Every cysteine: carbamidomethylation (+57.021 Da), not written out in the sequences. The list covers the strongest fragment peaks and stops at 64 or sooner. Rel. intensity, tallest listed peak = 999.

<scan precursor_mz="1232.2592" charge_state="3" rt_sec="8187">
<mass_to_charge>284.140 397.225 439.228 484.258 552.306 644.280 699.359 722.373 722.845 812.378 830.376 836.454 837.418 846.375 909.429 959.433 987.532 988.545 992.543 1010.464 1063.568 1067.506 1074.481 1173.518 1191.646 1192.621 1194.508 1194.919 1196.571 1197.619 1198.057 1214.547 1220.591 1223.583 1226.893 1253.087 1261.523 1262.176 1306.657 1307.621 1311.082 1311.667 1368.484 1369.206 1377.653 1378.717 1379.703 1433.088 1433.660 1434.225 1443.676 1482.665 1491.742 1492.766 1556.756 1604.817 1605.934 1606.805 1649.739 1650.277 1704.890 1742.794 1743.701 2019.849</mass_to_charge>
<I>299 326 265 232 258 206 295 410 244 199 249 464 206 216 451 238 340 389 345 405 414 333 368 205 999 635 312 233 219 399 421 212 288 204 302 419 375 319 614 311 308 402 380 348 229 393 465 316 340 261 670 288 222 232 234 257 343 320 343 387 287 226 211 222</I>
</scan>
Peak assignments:
439.228: y(3)
552.306: y(4)
836.454: y(6)
992.543: y(8)
1063.568: y(9)
1191.646: y(11)
1306.657: y(12)
722.373: y(13)(2+)
909.429: y(16)(2+)
1010.464: y(18)(2+)
1649.739: y(29)(2+)
1742.794: y(30)(2+)
397.225: b(3)
484.258: b(4)
644.280: b(5)
830.376: b(7)
959.433: b(8)
1173.518: b(10)
1253.087: y(22)-17(2+)
812.378: b(7)-18
2019.849: b(17)-18
Match: LPWSCSVEDVQNFLSDCTIHDGAAGVHFIYTR (secure)
Monoisotopic mass: 3693.6981 Da
Organism: Homo sapiens
Cleavage: one end was not made by the enzyme

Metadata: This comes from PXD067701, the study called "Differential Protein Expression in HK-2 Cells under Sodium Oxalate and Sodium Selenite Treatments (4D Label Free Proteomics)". Origin (species): Homo sapiens. Sample details: strain: HK-2; material: cells. The digesting enzyme was trypsin. How were the spectra acquired? On Q Exactive, using HCD.